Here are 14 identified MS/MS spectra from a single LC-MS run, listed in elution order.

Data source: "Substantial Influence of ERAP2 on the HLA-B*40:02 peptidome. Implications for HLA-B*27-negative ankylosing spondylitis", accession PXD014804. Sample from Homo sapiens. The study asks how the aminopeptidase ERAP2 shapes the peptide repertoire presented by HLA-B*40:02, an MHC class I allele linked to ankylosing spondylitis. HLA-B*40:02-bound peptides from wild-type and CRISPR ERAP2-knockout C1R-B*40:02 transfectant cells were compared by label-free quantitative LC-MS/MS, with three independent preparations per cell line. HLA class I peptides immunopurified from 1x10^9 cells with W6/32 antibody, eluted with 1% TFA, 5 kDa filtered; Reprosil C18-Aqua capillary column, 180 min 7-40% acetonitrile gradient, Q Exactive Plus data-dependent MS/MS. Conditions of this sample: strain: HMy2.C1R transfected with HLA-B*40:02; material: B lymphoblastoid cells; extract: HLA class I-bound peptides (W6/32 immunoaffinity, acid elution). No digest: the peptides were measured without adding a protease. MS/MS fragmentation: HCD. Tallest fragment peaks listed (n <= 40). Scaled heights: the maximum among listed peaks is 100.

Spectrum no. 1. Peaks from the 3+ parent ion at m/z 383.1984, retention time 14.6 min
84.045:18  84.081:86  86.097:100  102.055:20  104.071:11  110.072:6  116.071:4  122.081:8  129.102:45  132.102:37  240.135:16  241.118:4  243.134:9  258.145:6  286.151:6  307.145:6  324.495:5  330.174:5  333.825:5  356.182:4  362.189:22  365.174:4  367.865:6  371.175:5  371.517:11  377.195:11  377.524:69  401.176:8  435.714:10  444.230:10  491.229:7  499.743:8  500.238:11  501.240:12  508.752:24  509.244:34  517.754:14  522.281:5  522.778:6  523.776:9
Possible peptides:
1. KEKEDEKEL | probable
Precursor mass error: -3.0 ppm; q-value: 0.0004; Species: Homo sapiens; Order not shown by the fragments: K1-E2, K3-K7
Labelled peaks: imm. E-H2O = 84.045, imm. K-NH3 = 84.081, imm. L/I = 86.097, imm. E = 102.055, y1 = 132.102, b2-H2O = 240.135, b2-NH3 = 241.118, y2-H2O = 243.134, b2 = 258.145, b5-NH3++ = 307.145, b6-H2O++ = 371.175, p-H2O+++ = 377.195, p-NH3+++ = 377.524, b7-NH3++ = 435.714, b7++ = 444.230, b8-H2O++ = 499.743, b8-NH3++ = 500.238, y8-H2O++ = 501.240, b8++ = 508.752

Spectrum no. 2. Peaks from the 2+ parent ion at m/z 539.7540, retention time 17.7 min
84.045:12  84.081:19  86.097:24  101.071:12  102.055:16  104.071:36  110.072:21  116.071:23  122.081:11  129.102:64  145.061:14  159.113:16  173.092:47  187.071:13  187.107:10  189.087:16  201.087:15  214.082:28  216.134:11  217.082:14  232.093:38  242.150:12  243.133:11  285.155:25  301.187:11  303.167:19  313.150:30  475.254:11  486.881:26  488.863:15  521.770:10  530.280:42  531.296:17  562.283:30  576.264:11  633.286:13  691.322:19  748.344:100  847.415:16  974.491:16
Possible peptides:
1. SGSVGESSSKGP | confident
Precursor mass error: -0.4 ppm; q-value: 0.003; Species: Homo sapiens; Order not shown by the fragments: S1-G2
Labelled peaks: imm. E-H2O = 84.045, imm. K-NH3 = 84.081, imm. E = 102.055, y1 = 116.071, b2 = 145.061, internal-SV-CO = 159.113, y2 = 173.092, internal-GE = 187.071, internal-SV = 187.107, internal-ES-CO = 189.087, b3-H2O = 214.082, internal-SK = 216.134, internal-ES = 217.082, b3 = 232.093, internal-SSK-H2O = 285.155, y3 = 301.187, internal-SSK = 303.167, b4-H2O = 313.150, y5 = 475.254, y6 = 562.283, y7 = 691.322, y8 = 748.344, y9 = 847.415

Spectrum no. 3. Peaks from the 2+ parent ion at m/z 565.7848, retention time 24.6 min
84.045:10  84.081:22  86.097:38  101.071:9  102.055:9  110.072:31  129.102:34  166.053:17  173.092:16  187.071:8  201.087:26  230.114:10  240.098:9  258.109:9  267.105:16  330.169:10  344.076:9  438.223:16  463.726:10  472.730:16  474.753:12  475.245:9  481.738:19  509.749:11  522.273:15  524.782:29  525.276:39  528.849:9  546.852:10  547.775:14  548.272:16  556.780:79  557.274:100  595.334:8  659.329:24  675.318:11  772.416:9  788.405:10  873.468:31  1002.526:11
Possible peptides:
1. QETLHRVTM(ox) | confident
Precursor mass error: +0.0 ppm; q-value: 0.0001; Species: Homo sapiens; Order not shown by the fragments: Q1-E2, R6-V7
Labelled peaks: imm. E-H2O = 84.045, imm. L/I = 86.097, a1 = 101.071, imm. E = 102.055, imm. H = 110.072, y1 = 166.053, a2 = 230.114, b2-H2O = 240.098, b2 = 258.109, y2 = 267.105, y5++ = 330.169, b8-NH3++ = 474.753, y4 = 522.273, p-H2O++ = 556.780, p-NH3++ = 557.274, y5-CH4SO = 595.334, y5 = 659.329, y6 = 772.416, y7 = 873.468

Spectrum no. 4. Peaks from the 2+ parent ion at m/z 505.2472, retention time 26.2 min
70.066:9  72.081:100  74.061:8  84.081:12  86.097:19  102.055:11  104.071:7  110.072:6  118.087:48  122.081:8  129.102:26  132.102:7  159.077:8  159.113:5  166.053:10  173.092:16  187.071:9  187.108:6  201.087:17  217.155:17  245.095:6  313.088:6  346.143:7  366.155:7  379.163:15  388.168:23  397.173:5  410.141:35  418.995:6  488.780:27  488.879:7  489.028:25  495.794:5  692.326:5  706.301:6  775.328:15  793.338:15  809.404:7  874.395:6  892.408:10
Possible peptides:
1. AEKEM(ox)TSVV | confident
Precursor mass error: +0.1 ppm; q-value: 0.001; Species: Homo sapiens; Order not shown by the fragments: A1-E2, K3-T6
Labelled peaks: imm. V = 72.081, imm. T = 74.061, imm. K-NH3 = 84.081, imm. E = 102.055, y1 = 118.087, internal-SV-CO = 159.113, a2 = 173.092, internal-SV = 187.108, b2 = 201.087, y2 = 217.155, b7-H2O++ = 388.168, b7++ = 397.173, b6 = 706.301, b7-H2O = 775.328, b7 = 793.338, y7 = 809.404, b8-H2O = 874.395, b8 = 892.408

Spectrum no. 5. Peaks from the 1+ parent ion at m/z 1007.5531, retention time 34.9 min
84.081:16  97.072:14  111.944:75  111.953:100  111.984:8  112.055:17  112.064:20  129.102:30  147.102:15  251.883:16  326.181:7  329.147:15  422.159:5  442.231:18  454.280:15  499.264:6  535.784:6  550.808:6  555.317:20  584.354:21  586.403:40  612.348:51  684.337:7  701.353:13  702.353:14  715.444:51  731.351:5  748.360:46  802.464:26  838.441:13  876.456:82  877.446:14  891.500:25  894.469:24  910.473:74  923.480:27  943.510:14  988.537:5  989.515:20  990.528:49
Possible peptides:
1. YEEVARKL | probable
Precursor mass error: +1.1 ppm; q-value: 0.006; Order not shown by the fragments: Y1-E2, V4-R6
Labelled peaks: imm. K-NH3 = 84.081, b3 = 422.159, y5 = 586.403, y6 = 715.444, b6 = 748.360, b7 = 876.456, p-NH3 = 990.528

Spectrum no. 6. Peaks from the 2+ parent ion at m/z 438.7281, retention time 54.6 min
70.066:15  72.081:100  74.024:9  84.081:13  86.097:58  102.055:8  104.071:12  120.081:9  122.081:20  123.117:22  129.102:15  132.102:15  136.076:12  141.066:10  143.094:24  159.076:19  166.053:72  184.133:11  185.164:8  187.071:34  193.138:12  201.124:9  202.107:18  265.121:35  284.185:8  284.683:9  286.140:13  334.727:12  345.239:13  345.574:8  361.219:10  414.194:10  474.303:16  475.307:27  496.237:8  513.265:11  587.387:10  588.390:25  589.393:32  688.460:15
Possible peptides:
1. VDNLAVVM(ox) | probable
Precursor mass error: -0.7 ppm; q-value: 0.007; Species: Homo sapiens; Order not shown by the fragments: V1-A5
Labelled peaks: imm. V = 72.081, imm. L/I = 86.097, y1-CH4SO = 102.055, y1 = 166.053, y2-CH4SO = 201.124, y2 = 265.121, b5-NH3 = 496.237, b5 = 513.265

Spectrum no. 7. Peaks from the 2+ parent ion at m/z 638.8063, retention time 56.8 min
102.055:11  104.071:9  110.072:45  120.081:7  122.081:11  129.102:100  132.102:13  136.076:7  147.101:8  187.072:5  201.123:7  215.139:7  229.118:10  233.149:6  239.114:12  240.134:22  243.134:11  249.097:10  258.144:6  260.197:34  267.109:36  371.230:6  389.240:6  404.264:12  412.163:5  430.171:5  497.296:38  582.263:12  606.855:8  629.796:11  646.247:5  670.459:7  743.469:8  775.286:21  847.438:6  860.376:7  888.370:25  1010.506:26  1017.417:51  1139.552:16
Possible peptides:
1. HEYSEELEKL | confident
Precursor mass error: -0.2 ppm; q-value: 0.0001; Species: Homo sapiens; Order not shown by the fragments: S4-E5
Labelled peaks: imm. E = 102.055, imm. H = 110.072, y1 = 132.102, imm. Y = 136.076, internal-EL-CO = 215.139, a2 = 239.114, internal-EK-H2O = 240.134, internal-EL = 243.134, b2-H2O = 249.097, internal-EK = 258.144, y2 = 260.197, b2 = 267.109, y3-H2O = 371.230, y3 = 389.240, b3-H2O = 412.163, b3 = 430.171, p-H2O++ = 629.796, b5 = 646.247, b6 = 775.286, y7 = 847.438, a7 = 860.376, b7 = 888.370, y8 = 1010.506, b8 = 1017.417, y9 = 1139.552

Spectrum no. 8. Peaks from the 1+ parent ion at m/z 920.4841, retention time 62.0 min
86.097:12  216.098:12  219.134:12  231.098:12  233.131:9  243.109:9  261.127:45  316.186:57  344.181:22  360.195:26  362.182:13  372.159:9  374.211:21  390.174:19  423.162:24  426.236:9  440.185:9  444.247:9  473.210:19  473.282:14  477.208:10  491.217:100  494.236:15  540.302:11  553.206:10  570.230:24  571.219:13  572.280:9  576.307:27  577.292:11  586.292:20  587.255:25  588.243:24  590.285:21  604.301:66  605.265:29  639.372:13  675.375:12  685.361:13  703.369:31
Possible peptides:
1. TEIM(ox)IVQA | probable
Precursor mass error: +9.1 ppm; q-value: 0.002; Species: Homo sapiens; Order not shown by the fragments: T1-E2, Q7-A8
Labelled peaks: imm. L/I = 86.097, b2 = 231.098, internal-IM(ox)-CO = 233.131, internal-IM(ox) = 261.127, a3 = 316.186, b3 = 344.181, internal-M(ox)IV = 360.195, internal-IM(ox)I = 374.211, b4-H2O = 473.210, internal-IM(ox)IV = 473.282, b4 = 491.217, b5-CH4SO = 540.302, a5 = 576.307, b5-H2O = 586.292, b5 = 604.301, b6-CH4SO = 639.372, a6 = 675.375, b6-H2O = 685.361, b6 = 703.369

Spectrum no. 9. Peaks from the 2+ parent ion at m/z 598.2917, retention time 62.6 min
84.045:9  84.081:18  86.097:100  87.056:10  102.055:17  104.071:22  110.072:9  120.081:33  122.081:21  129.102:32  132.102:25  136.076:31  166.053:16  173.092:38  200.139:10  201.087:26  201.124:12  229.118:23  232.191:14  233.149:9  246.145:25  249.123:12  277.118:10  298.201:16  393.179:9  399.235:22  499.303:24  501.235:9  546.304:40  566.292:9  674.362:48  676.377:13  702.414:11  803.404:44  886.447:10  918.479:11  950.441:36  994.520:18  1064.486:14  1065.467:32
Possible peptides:
1. RELFQEM(ox)NI | confident
Precursor mass error: -1.2 ppm; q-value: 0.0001; Species: Homo sapiens; Order not shown by the fragments: R1-L3
Labelled peaks: imm. E-H2O = 84.045, imm. L/I = 86.097, imm. N = 87.056, imm. E = 102.055, imm. F = 120.081, y1 = 132.102, y2-NH3 = 229.118, y2 = 246.145, y3 = 393.179, b3 = 399.235, b4 = 546.304, p-CH4SO++ = 566.292, b5 = 674.362, b6 = 803.404, b7-CH4SO = 886.447, b7 = 950.441, b8 = 1064.486

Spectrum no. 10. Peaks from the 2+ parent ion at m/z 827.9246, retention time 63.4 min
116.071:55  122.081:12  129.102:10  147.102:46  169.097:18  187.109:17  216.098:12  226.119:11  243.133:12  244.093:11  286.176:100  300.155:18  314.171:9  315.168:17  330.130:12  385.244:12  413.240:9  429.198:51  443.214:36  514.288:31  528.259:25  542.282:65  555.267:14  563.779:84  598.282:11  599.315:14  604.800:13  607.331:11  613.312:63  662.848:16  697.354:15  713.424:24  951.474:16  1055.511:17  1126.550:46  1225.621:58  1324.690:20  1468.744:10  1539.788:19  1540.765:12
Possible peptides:
1. NEEEIRANVAVVSGAP | probable
Precursor mass error: +1.5 ppm; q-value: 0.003; Species: Homo sapiens; Order not shown by the fragments: N1-E2, E3-V9, S13-G14
Labelled peaks: y1 = 116.071, y2-H2O = 169.097, y2 = 187.109, a2 = 216.098, y3-H2O = 226.119, internal-EI = 243.133, b2 = 244.093, internal-VVS = 286.176, internal-VSGA = 315.168, b9++ = 528.259, b10-NH3++ = 555.267, b10++ = 563.779, b11-NH3++ = 604.800, b11++ = 613.312, b12++ = 662.848, b13-H2O++ = 697.354, b9 = 1055.511, b10 = 1126.550, b11 = 1225.621, b12 = 1324.690, b14 = 1468.744, b15 = 1539.788

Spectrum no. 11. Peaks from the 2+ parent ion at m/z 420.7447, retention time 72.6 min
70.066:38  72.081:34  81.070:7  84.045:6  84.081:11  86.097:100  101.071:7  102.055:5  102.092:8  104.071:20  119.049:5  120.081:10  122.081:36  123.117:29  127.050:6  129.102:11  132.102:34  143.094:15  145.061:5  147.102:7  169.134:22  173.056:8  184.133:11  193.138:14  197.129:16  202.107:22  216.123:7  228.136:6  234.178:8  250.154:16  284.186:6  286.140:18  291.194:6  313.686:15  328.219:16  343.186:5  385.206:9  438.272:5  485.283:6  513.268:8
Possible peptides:
1. GDIVQPVL | confident
Precursor mass error: -0.5 ppm; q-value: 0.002; Order not shown by the fragments: G1-D2, P6-V7
Labelled peaks: imm. P = 70.066, imm. V = 72.081, imm. Q-NH3 = 84.045, imm. L/I = 86.097, imm. Q = 101.071, y1 = 132.102, a2 = 145.061, internal-PV-CO = 169.134, b2 = 173.056, internal-PV = 197.129, internal-VQ = 228.136, b3 = 286.140, b4 = 385.206, y4-H2O = 438.272, b5 = 513.268

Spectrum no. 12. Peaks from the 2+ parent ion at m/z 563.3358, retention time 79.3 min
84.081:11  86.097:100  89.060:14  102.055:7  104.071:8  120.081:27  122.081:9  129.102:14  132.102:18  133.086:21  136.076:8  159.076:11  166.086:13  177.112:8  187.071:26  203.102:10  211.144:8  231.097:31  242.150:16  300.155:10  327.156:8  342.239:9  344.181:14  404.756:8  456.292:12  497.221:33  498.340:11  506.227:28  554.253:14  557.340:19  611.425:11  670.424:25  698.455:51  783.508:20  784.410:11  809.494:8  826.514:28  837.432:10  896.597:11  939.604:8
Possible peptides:
1. GELQSLRPIL | confident
Precursor mass error: +1.5 ppm; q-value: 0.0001; Species: Homo sapiens; Order not shown by the fragments: G1-E2, P8-I9
Labelled peaks: imm. L/I = 86.097, imm. E = 102.055, y1 = 132.102, a2 = 159.076, b2 = 187.071, internal-PI = 211.144, internal-LQ = 242.150, b3 = 300.155, y3 = 342.239, y7-H2O++ = 404.756, y4 = 498.340, y5 = 611.425, y6 = 698.455, y7-NH3 = 809.494, y7 = 826.514, y8 = 939.604

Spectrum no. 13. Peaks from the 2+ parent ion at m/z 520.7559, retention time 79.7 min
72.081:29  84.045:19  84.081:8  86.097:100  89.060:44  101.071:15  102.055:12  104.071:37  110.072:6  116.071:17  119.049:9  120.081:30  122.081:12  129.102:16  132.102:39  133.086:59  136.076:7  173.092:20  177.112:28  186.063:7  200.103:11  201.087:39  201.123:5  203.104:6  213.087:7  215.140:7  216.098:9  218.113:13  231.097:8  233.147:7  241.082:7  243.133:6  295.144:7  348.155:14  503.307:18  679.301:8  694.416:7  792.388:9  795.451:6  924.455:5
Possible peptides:
1. AEFFLSQQA | probable
Precursor mass error: -0.2 ppm; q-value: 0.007; Species: Homo sapiens; Order not shown by the fragments: A1-E2, F4-Q7, Q8-A9
Labelled peaks: imm. E-H2O = 84.045, imm. L/I = 86.097, imm. Q = 101.071, imm. E = 102.055, imm. F = 120.081, a2 = 173.092, y2-H2O = 200.103, b2 = 201.087, y2 = 218.113, b3 = 348.155

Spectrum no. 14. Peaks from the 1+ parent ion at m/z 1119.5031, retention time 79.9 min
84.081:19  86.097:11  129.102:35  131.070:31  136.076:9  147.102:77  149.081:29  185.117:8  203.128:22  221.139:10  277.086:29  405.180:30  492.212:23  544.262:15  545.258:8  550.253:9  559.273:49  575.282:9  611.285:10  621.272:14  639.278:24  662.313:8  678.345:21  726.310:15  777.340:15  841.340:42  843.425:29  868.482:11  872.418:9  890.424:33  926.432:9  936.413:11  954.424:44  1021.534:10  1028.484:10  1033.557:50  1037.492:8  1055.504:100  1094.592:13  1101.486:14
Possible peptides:
1. M(ox)EKSFSDLF | confident
Precursor mass error: +0.4 ppm; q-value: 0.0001; Species: Homo sapiens; Order not shown by the fragments: M1-E2
Labelled peaks: imm. K-NH3 = 84.081, imm. L/I = 86.097, b2 = 277.086, b3 = 405.180, b4 = 492.212, b5-CH4SO = 575.282, a5 = 611.285, b5-H2O = 621.272, b5 = 639.278, b6-CH4SO = 662.313, b6 = 726.310, b7-CH4SO = 777.340, b7 = 841.340, y7 = 843.425, b8-CH4SO = 890.424, a8 = 926.432, b8-H2O = 936.413, b8 = 954.424, p-CH4SO = 1055.504, p-H2O = 1101.486